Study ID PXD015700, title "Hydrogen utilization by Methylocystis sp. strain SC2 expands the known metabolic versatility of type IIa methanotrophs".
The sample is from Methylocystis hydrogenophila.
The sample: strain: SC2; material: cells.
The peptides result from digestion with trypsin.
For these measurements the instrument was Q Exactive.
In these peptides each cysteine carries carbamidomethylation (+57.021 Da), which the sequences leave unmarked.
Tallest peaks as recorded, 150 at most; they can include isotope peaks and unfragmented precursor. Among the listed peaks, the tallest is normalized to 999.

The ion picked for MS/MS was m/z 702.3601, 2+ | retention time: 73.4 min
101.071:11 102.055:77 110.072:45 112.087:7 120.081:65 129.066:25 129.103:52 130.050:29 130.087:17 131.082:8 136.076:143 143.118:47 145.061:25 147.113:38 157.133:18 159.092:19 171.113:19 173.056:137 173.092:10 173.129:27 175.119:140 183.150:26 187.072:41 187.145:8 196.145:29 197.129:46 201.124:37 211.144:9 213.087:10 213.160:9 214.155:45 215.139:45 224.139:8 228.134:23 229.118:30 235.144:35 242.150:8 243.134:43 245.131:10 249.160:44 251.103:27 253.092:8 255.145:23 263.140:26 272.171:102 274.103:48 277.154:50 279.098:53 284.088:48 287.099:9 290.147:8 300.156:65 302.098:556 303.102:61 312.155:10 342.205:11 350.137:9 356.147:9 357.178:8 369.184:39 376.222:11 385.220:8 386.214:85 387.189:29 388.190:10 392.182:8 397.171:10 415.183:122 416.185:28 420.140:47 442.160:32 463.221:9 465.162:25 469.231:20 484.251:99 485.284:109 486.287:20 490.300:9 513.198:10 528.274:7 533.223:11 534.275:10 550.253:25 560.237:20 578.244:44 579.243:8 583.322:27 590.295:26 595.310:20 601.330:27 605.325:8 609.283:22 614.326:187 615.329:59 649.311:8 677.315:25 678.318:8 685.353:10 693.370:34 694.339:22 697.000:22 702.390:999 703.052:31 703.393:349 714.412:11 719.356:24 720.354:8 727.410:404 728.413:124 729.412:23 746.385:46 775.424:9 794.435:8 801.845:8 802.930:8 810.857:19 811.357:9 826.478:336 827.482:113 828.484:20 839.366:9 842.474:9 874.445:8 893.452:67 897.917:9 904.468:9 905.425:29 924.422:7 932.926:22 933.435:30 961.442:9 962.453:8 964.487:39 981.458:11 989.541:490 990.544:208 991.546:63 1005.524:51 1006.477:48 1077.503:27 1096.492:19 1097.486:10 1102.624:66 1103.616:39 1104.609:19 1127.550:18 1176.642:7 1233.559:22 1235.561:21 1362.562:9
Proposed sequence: DGEIYVLEVNPR
Confidence: very high
Modifications: none
Formula: C62H98N16O21
Mass error: -2.6 ppm
Intensity explained: 57%
Bond coverage: 10 of 11
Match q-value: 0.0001
Identified fragments: y(1) +R = 175.12; y(2) +P = 272.17; y(3) +N = 386.21; y(4) +V = 485.28; y(5) +E = 614.33; y(6) +L = 727.41; y(7) +V = 826.48; y(8) +Y = 989.54; y(9) +I = 1102.62; b(2) +DG = 173.06; b(3) +E = 302.10; b(4) +I = 415.18; b(5) +Y = 578.24; b(6) +V = 677.32; y(2)-NH3 = 255.15; b(3)-H2O = 284.09; b(4)-H2O = 397.17; b(5)-H2O = 560.24; a(2) = 145.06; a(3) = 274.10; a(4) = 387.19; a(5) = 550.25; internal GE = 187.07; internal EV-CO = 201.12; internal VL = 213.16; internal EI-CO = 215.14; internal EV = 229.12; internal YV-CO = 235.14; internal EI = 243.13; internal IY-CO = 249.16; internal YV = 263.14; internal IY = 277.15; internal GEI = 300.16; internal VLE = 342.21; internal IYV = 376.22; internal GEIY = 463.22; immonium E = 102.06; immonium R-NH3 = 112.09; immonium Y = 136.08; b(3)+i = 303.10; a(4)+i = 388.19; b(4)+i = 416.19; y(4)+i = 486.29; b(5)+i = 579.24; y(5)+i = 615.33; b(6)+i = 678.32; y(6)+i = 728.41; y(6)+2i = 729.41; y(7)+i = 827.48; y(7)+2i = 828.48; y(8)+i = 990.54; y(8)+2i = 991.55